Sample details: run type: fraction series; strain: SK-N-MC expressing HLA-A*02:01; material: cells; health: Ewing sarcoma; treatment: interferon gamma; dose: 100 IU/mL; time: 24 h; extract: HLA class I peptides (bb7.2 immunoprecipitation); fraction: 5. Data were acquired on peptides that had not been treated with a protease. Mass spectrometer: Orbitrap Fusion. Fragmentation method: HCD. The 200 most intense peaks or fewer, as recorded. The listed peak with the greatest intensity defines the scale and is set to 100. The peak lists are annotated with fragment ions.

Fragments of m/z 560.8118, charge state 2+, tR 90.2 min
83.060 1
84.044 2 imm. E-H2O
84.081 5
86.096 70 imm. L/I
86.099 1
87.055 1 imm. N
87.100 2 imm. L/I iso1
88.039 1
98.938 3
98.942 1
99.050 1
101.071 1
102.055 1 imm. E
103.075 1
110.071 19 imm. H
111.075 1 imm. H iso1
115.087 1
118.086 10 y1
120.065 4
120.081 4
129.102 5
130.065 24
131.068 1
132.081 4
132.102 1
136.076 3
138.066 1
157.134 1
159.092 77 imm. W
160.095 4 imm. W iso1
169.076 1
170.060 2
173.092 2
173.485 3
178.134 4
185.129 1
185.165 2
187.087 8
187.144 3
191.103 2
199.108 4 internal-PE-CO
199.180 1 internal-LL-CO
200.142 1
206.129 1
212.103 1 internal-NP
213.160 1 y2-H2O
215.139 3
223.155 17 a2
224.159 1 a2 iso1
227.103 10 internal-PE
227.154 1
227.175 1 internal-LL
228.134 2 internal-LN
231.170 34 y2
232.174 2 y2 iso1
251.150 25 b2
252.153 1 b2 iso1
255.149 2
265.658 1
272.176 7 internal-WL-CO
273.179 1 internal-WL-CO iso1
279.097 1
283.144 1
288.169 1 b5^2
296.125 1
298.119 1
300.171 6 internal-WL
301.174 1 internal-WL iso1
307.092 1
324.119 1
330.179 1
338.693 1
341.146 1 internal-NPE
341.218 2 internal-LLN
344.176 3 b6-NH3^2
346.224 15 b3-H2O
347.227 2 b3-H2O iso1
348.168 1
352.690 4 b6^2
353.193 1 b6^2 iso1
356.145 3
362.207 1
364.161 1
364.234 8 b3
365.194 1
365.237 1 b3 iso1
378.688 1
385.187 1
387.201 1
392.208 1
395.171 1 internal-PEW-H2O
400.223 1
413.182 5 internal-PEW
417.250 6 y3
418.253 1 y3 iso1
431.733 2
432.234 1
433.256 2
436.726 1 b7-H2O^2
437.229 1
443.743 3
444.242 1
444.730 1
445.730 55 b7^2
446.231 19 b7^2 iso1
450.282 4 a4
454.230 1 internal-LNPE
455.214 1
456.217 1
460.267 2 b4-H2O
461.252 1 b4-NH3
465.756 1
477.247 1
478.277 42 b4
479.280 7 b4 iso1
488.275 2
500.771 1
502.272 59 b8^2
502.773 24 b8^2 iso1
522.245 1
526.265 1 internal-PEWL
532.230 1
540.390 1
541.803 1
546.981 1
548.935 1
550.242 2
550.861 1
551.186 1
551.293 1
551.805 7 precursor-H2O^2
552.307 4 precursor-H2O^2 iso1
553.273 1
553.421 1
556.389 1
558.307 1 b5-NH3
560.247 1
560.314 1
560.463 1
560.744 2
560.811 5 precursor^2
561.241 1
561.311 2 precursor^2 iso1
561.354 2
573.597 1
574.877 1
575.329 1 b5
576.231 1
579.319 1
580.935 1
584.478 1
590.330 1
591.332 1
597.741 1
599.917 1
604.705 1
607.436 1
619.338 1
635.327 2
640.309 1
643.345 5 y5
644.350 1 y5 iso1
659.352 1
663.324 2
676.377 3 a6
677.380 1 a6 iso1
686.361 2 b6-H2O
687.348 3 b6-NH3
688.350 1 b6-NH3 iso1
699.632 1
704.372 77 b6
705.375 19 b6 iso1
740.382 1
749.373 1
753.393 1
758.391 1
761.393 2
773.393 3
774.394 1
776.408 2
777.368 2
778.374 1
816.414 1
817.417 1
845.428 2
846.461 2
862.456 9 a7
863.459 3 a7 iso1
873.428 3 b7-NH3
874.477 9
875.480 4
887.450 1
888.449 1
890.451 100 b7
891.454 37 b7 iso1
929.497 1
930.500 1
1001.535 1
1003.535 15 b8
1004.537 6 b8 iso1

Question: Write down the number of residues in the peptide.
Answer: 9 amino acid residues.

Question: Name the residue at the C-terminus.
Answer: Valine, i.e. V.

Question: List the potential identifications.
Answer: HLLNPEWLV (confident, 99%)

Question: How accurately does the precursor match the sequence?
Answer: Calculation gives m/z 560.8111, hence an error of +1.2 ppm.

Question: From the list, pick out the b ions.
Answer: b2, b3, b4, b5, b6, b7 and b8.

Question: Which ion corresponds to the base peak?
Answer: That peak, m/z 890.451, is b7: the first 7 residues (HLLNPEW), charge 1+.